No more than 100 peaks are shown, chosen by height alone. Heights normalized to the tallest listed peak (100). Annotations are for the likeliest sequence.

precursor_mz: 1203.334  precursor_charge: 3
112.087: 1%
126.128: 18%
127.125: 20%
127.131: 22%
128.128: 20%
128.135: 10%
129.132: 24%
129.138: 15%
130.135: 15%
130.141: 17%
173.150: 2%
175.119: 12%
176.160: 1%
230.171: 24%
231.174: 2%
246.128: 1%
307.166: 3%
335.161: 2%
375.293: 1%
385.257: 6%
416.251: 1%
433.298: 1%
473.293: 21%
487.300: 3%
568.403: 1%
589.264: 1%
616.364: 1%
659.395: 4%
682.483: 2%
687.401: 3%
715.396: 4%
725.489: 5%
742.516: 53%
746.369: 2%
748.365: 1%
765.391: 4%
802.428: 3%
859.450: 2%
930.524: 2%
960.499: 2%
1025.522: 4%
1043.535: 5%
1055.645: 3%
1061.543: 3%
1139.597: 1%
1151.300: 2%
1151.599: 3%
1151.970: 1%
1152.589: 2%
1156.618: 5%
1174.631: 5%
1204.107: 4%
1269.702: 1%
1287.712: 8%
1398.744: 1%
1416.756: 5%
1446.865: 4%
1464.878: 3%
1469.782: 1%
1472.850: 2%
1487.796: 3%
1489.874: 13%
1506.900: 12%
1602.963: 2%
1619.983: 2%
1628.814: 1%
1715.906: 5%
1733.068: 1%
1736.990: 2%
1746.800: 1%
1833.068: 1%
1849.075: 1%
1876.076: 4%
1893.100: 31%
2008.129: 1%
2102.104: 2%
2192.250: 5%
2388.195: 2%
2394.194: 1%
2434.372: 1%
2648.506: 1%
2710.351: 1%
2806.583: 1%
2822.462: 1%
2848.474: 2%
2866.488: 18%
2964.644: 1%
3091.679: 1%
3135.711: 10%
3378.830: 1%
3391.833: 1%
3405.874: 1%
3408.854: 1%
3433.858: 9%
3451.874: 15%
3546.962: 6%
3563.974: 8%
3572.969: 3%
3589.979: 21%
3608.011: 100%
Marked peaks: 175.119 [y1], 385.257 [y3], 742.516 [y4], 1055.645 [y7], 1506.900 [y11], 1619.983 [y12], 1733.068 [y13], 1893.100 [y14], 2008.129 [y15], 2192.250 [y17], 2434.372 [y19], 2648.506 [y21], 2806.583 [y23], 2964.644 [y25], 3135.711 [y27], 473.293 [b2], 715.396 [b5], 802.428 [b6], 859.450 [b7], 960.499 [b8], 1061.543 [b9], 1174.631 [b10], 1287.712 [b11], 1416.756 [b12], 1487.796 [b13], 1715.906 [b15], 2102.104 [b18], 2866.488 [b25], 3433.858 [b28], 725.489 [y4-17], 1489.874 [y11-17], 1602.963 [y12-17], 1876.076 [y14-17], 1043.535 [b9-18], 1156.618 [b10-18], 1269.702 [b11-18], 1398.744 [b12-18], 1469.782 [b13-18], 1139.597 [b20-18^2+], 2848.474 [b25-18], 687.401 [a5], 3405.874 [a28], 3608.011 [parent], 568.403 [int(K[TMT6plex]PL)], 112.087 [Imm-R-17], 230.171 [whole tag], 126.128 [reporter], 127.125 [reporter], 127.131 [reporter], 128.128 [reporter], 128.135 [reporter], 129.132 [reporter], 129.138 [reporter], 130.135 [reporter], 130.141 [reporter], 231.174 [whole tag 13C]
Match: [TMT6plex]-KDGNASGTTLLEALDC[Carbamidomethyl]ILPPTRPTDK[TMT6plex]PLR (confidence 0.85); else K[TMT6plex]DGNASGTTLLEALDC[Carbamidomethyl]ILPPTRPTDK[TMT6plex]PLR (confidence 0.15)
Positional isomers that this scan does not fully resolve.
Modified residues: a TMT 6/10/11-plex tag on the N-terminus, carbamidomethylation on C16 and a TMT 6/10/11-plex tag on K26 | Molecular formula: C151[13C]8H269N41[15N]2O49S | Share of listed intensity explained: 82% | Neutral mass: 3606.980 Da | Order not fixed by the main ion series: K1-D2, G3-N4, P19-R22, P23-D25, P27-L28

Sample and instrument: The sample derives from Homo sapiens. The sample: strain: iPSC line with NKX2-1 GFP and SFTPC tdTomato reporters; material: iPSC-derived alveolar epithelial type 2 cells; genotype: doxycycline-inducible KRAS G12D in AAVS1; extract: whole proteome; tmt mix: doxycycline vs vehicle. Digested with trypsin. Measurements were performed with Q Exactive HF-X as the instrument. Multiply charged fragments may be listed at their singly charged m/z, since the data were charge-deconvoluted.